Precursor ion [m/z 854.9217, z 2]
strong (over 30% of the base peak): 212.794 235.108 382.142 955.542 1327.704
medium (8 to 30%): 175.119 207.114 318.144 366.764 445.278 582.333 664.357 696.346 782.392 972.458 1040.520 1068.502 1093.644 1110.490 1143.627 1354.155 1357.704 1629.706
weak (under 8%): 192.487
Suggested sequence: YAM(ox)PSSTPLYHNAIK 90%
Formula: C77H117N19O23S | Calculated mass: 1707.8290 Da | Precursor error: -0.1 ppm | Matched intensity: 65% | Cleavages seen: 6 of 14 | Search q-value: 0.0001 | Protein's organism: Homo sapiens | Observed mass: 1707.829 Da | Residues the ladder does not order: Y1-A2, P4-S5, S6-T7, P8-Y10, N12-K15
Interpreted peaks: y_4+ 445.278; y_5+ 582.333; y_8+ 955.542; y_10+ 1143.627; y_12+ 1327.704; y_12++ 664.357; b_2+ 235.108; b_3+ 382.142; b_3-CH4SO+ 318.144; a_2+ 207.114; internal PLYHNA 696.346

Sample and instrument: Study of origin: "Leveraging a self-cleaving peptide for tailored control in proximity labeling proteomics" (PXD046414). Taxonomy: Homo sapiens. Recorded for this sample: material: cells; extract: streptavidin pull-down of biotinylated proteins. Enzymatic digestion was performed using trypsin. Analysis was carried out on Q Exactive HF. Charge deconvolution was applied to those fragments whose charge was readable.